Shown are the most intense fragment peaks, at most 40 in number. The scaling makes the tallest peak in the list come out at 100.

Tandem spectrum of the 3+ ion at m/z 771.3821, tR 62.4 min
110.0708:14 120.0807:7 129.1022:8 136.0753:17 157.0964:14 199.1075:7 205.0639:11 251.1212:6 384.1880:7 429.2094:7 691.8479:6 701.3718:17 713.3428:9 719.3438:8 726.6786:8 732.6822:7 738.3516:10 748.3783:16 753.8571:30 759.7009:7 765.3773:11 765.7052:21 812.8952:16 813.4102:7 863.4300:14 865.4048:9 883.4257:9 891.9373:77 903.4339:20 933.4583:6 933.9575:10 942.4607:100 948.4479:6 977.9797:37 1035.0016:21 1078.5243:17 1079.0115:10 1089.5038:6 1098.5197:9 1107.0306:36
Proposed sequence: VGSNATGTELRHWSDMLANPR (good)
Modifications: none | Chemical formula: C97H154N32O32S | Precursor error: +5.1 ppm | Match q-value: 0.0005 | Observed mass: 2311.124 Da | Order not fixed by the main ion series: R11-H12, S14-D15, M16-R21
Assignments: 942.4607: y16 2+, 891.9373: y15 2+, 977.9797: y17 2+, 1107.0306: y20 2+, 765.7052: precursor-NH3 3+, 1035.0016: y18 2+, 903.4339: y8, 701.3718: y6, 1078.5243: y19 2+, 748.3783: y12 2+, 812.8952: y13 2+, 110.0708: imm. H, 863.4300: y14 2+, 157.0964: b2, 765.3773: precursor-H2O 3+, 738.3516: y20 3+, 933.9575: y16-NH3 2+, 883.4257: y15-NH3 2+, 1098.5197: y20-NH3 2+, 719.3438: y19 3+, 129.1022: a2, 429.2094: b5, 691.8479: y11 2+, 933.4583: y16-H2O 2+, 1089.5038: y9

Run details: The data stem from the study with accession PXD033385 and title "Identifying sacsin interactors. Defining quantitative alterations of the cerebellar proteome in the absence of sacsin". Organisms in this study: Homo sapiens and Mus musculus. Recorded for this sample: strain: C57BL/6; material: cerebellum; genotype: wild type; extract: whole tissue lysate (8 M urea); method: Orbitrap Exploris 480. Enzymatic digestion was performed using trypsin. Note that fragmentation was by HCD.